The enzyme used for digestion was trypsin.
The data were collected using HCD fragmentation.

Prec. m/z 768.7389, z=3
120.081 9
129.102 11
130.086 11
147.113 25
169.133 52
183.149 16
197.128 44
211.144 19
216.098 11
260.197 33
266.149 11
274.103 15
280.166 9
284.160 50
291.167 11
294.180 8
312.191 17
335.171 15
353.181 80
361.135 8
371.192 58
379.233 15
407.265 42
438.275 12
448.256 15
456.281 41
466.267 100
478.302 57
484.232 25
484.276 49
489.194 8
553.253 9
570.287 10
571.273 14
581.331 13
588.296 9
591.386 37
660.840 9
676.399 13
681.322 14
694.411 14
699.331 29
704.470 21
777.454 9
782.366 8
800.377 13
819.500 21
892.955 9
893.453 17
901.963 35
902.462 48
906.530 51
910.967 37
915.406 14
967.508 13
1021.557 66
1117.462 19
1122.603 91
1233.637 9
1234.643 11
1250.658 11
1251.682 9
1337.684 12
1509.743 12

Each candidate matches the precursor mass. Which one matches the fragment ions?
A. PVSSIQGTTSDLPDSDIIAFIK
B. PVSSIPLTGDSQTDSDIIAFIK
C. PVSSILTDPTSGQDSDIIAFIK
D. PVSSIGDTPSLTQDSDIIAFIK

Option B.

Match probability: 0.99
Peak labels:
120.08	F immonium
129.10	y1-H2O
130.09	y1-NH3
147.11	y1
169.13	a2
183.15	int(IP-CO)
197.13	b2
211.14	int(IP)
216.10	int(SQ)
260.20	y2
266.15	b3-H2O
274.10	int(TGD)
284.16	b3
294.18	int(PLT-H2O)
312.19	int(PLT)
353.18	b4-H2O
361.14	int(TGDS)
371.19	b4
407.27	y3
456.28	a5
466.27	b5-H2O
478.30	y4
484.28	b5
571.27	int(PLTGDS)
581.33	b6
591.39	y5
660.84	y12-NH3^2
676.40	b7-H2O
694.41	b7
704.47	y6
777.45	b8-H2O
819.50	y7
901.96	y17-H2O^2
902.46	y17-NH3^2
906.53	y8
910.97	y17^2
967.51	b10
1021.56	y9
1122.60	y10
1233.64	y11-NH3
1234.64	y11-NH3 iso1
1250.66	y11
1337.68	y12
1509.74	y14